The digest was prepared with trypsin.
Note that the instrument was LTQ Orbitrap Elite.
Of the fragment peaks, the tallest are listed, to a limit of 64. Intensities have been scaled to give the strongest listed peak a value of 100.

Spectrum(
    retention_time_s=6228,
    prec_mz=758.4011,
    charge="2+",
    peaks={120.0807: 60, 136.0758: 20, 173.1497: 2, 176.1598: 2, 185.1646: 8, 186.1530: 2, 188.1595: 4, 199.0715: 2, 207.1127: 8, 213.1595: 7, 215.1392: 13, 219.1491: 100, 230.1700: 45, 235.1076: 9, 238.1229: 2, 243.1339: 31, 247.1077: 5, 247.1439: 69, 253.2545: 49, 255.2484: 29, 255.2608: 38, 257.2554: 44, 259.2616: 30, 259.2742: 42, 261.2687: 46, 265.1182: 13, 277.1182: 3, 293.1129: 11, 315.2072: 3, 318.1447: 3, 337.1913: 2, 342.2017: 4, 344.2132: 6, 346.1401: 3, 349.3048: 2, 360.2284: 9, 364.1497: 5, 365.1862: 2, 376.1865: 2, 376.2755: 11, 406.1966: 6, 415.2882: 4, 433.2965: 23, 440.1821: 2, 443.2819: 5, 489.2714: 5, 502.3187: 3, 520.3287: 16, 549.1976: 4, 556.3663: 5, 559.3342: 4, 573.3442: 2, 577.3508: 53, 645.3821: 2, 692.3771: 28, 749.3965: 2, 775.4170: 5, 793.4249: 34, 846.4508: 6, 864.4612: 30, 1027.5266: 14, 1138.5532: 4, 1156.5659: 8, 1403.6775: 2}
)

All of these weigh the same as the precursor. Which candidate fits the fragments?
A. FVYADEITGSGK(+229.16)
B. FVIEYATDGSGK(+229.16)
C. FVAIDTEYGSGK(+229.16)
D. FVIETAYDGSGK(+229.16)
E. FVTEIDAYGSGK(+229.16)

B

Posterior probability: 99%
Interpreted peaks:
- Imm-F, 120.0807
- Imm-Y, 136.0758
- internal-VI-CO, 185.1646
- internal-YA-CO, 207.1127
- internal-VI, 213.1595
- internal-IE-CO, 215.1392
- a2+, 219.1491
- whole tag, 230.1700
- internal-YA, 235.1076
- internal-IE, 243.1339
- b2+, 247.1439
- internal-EY-CO, 265.1182
- internal-EY, 293.1129
- internal-VIE, 342.2017
- internal-EYA-H2O, 346.1401
- b3+, 360.2284
- internal-EYA, 364.1497
- y1+, 376.2755
- internal-IEY, 406.1966
- y2-H2O+, 415.2882
- y2+, 433.2965
- b4+, 489.2714
- y3-H2O+, 502.3187
- y3+, 520.3287
- y4-H2O+, 559.3342
- y4+, 577.3508
- y5+, 692.3771
- prec-H2O++, 749.3965
- y6-H2O+, 775.4170
- y6+, 793.4249
- y7-H2O+, 846.4508
- y7+, 864.4612
- y8+, 1027.5266
- y9-H2O+, 1138.5532
- y9+, 1156.5659